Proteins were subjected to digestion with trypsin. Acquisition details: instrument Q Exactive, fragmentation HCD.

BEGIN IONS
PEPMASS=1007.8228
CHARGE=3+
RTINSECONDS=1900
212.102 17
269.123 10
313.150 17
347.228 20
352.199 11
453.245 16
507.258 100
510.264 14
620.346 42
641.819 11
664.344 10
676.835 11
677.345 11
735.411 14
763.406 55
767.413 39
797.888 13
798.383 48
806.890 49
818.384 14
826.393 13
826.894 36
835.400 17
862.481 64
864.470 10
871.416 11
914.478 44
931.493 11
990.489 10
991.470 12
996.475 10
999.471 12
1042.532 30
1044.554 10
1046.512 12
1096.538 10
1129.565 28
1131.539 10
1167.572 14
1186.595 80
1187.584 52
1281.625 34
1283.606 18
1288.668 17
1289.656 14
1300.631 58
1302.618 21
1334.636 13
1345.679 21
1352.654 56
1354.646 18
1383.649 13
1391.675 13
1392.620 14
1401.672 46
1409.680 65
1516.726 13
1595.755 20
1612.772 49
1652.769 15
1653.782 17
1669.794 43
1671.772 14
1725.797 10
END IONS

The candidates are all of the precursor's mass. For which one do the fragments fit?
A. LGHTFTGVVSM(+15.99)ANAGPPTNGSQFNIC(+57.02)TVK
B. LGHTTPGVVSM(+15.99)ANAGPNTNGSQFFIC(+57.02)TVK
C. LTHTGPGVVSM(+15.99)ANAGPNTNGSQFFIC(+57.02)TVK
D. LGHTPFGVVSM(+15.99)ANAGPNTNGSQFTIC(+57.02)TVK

C, peptide LTHTGPGVVSM(+15.99)ANAGPNTNGSQFFIC(+57.02)TVK. Matched b and y ions: 5 for A, 24 for B, 26 for C and 3 for D.

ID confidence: 99%
Peak identities: y3 347.228, y4 507.258, y5 620.346, y6 767.413, y7 914.478, y8 1042.532, y9 1129.565, y10 1186.595, y11 1300.631, y12 1401.672, y14 1612.772, y14^2 806.890, y15 1669.794, y15^2 835.400, b3 352.199, b4 453.245, b5 510.264, b7 664.344, b8 763.406, b9 862.481, b11 1096.538, b12 1167.572, b13 1281.625, b14 1352.654, b14^2 676.835, b15 1409.680, y11-NH3 1283.606, y11-H2O^2 641.819, y12-H2O 1383.649, y14-NH3 1595.755, y14-H2O^2 797.888, y14-NH3^2 798.383, y15-NH3 1652.769, y15-H2O^2 826.393, y15-NH3^2 826.894, b10-H2O 931.493, b14-CH4SO 1288.668, b14-H2O 1334.636, b15-CH4SO 1345.679, b15-H2O 1391.675, a8 735.411, internal-PN 212.102, internal-GPN 269.123, internal-PNT 313.150, y15-NH3 iso1 1653.782